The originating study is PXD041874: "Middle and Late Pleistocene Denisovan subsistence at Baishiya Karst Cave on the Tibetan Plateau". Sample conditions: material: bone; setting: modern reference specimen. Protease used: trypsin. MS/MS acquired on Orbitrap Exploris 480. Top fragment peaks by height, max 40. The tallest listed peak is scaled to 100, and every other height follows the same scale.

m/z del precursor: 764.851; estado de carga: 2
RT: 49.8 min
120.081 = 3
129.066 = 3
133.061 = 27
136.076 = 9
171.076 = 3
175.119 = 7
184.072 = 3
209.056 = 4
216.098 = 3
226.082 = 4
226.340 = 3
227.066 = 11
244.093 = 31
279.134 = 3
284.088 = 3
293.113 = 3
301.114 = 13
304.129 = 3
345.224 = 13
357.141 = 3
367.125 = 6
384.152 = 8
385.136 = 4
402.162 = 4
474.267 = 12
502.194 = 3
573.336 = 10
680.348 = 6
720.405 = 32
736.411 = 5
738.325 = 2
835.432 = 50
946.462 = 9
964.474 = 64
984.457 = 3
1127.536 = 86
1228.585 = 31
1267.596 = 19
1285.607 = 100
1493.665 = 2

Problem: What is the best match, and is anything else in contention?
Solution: DQGTYEDFVEGLR, secure, 99%

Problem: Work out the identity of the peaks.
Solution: 175.12 y1+, 345.22 y3+, 474.27 y4+, 573.34 y5+, 720.41 y6+, 835.43 y7+, 964.47 y8+, 1127.54 y9+, 1228.59 y10+, 1285.61 y11+, 244.09 b2+, 301.11 b3+, 402.16 b4+, 946.46 y8-H2O+, 1267.60 y11-H2O+, 226.08 b2-H2O+, 227.07 b2-NH3+, 284.09 b3-NH3+, 384.15 b4-H2O+, 385.14 b4-NH3+, 216.10 a2+, 293.11 int(YE), 120.08 imm(F), 136.08 imm(Y)

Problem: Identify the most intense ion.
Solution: mz=1285.607; ion=y11+; description=the last 11 residues (GTYEDFVEGLR), charge 1+

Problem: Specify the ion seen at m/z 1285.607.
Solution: Identity of m/z 1285.607: y11+ - the last 11 residues (GTYEDFVEGLR), charge 1+.